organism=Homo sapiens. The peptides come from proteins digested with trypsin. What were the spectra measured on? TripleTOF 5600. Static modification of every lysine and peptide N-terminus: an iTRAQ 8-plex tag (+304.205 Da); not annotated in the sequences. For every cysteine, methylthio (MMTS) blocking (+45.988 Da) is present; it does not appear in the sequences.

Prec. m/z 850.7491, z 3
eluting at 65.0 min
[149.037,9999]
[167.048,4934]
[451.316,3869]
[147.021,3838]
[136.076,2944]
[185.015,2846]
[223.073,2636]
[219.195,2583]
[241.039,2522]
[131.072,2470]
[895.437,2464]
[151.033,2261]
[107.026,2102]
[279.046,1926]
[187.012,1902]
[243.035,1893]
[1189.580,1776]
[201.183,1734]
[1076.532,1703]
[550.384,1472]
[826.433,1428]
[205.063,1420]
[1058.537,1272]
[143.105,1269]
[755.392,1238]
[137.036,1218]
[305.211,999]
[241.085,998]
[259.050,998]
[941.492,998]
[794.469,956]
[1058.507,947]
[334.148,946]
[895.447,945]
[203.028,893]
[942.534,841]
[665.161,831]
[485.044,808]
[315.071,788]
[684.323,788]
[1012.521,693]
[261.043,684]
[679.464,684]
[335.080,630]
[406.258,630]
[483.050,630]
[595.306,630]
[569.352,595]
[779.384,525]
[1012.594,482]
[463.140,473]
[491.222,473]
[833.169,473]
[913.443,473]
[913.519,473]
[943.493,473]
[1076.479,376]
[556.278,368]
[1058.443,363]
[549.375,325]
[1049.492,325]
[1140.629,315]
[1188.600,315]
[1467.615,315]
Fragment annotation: 451.316 [y1 +K]; 550.384 [y2 +V]; 794.469 [y4 +DE]; 406.258 [b1 +T]; 755.392 [b4 +YDA]; 826.433 [b5 +A]; 913.443 [b6 +S]; 1076.532 [b7 +Y]; 1467.615 [b10 +ICE]; 895.447 [b6-H2O]; 1058.507 [b7-H2O]; 136.076 [Imm-Y]; 305.211 [tag ion]
Candidate: TYDAASYICEAAFDEVK 99%
Mods: only the fixed ones | Intensity explained: 20% | Cleavages seen: 9 of 16 | Residues whose order the peaks leave open: Y2-A4, I8-E10, A11-F13, D14-E15